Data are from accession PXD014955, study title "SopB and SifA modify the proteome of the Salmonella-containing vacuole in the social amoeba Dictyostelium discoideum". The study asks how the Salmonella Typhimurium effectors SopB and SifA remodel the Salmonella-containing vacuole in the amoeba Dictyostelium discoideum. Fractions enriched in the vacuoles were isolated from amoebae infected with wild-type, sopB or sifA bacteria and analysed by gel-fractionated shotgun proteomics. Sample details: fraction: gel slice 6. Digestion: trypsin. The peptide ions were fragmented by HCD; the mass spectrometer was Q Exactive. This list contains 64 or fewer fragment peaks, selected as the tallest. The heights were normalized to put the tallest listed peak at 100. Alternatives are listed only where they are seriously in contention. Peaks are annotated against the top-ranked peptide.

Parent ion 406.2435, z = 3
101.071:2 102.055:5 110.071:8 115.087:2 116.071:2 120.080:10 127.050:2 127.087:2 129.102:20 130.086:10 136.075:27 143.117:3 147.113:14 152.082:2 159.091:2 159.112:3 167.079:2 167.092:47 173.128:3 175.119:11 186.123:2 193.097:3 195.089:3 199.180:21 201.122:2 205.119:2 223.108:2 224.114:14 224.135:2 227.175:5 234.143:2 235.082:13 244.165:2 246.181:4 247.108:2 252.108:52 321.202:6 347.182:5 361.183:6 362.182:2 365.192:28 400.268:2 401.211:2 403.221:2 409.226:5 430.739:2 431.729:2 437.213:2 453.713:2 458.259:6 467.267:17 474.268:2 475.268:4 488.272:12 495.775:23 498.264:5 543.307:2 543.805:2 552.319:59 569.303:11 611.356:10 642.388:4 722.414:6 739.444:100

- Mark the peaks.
  y6 739.444
y9²⁺ 552.319
internal-GH(+57.02) 252.108
internal-LGH(+57.02) 365.192
y8²⁺ 495.775
a2 199.180
y1-H2O 129.102
y7²⁺ 467.267
y1 147.113
internal-GH(+57.02)-CO 224.114
y1-NH3 130.086
Imm-H 110.071
y7-H2O²⁺ 458.259
y6-NH3 722.414
Imm-E 102.055
b2 227.175
y5 642.388
y3 400.268
y9-NH3²⁺ 543.805
y2 244.165

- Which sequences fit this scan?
  ILGH(+57.02)PIERPK
ID confidence: good
Also possible: n/a